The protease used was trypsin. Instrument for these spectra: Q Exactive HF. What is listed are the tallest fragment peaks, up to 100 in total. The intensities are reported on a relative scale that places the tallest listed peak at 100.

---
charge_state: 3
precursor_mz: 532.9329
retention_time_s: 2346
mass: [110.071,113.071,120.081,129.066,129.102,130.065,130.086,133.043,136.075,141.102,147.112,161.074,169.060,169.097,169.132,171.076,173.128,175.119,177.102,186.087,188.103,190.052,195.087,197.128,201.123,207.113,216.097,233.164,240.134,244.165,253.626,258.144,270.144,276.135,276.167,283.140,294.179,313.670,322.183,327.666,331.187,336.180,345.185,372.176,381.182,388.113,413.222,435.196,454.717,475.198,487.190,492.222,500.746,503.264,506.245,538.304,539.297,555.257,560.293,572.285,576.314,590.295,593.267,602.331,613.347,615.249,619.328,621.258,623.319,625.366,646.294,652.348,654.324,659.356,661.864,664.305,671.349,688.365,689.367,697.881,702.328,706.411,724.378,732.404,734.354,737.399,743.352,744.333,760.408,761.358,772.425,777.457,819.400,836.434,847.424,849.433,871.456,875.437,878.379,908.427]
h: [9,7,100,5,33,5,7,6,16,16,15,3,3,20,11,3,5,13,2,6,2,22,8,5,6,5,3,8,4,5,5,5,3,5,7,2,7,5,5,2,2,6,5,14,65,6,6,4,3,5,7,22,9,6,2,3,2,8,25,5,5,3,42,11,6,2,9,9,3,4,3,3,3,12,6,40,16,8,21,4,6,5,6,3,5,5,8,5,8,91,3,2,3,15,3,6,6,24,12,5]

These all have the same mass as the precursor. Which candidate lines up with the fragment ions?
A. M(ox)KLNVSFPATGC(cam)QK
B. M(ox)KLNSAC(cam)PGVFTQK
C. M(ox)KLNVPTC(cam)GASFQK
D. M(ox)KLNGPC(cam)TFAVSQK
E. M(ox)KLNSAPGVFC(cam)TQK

(A)

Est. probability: 0.99
Interpreted peaks: 147.112 y_1, 435.196 y_3, 492.222 y_4, 593.267 y_5, 664.305 y_6, 761.358 y_7, 381.182 y_7^2+, 908.427 y_8, 454.717 y_8^2+, 276.135 b_2, 503.264 b_4, 602.331 b_5, 689.367 b_6, 345.185 b_6^2+, 836.434 b_7, 129.102 y_1-H2O, 130.086 y_1-NH3, 258.144 y_2-NH3, 475.198 y_4-NH3, 646.294 y_6-H2O, 743.352 y_7-H2O, 744.333 y_7-NH3, 372.176 y_7-H2O^2+, 625.366 b_6-CH4SO, 671.349 b_6-H2O, 336.180 b_6-H2O^2+, 819.400 b_7-NH3, 141.102 int(PA-CO), 169.097 int(PA), 270.144 int(PAT), 120.081 F immonium, 133.043 C(cam) immonium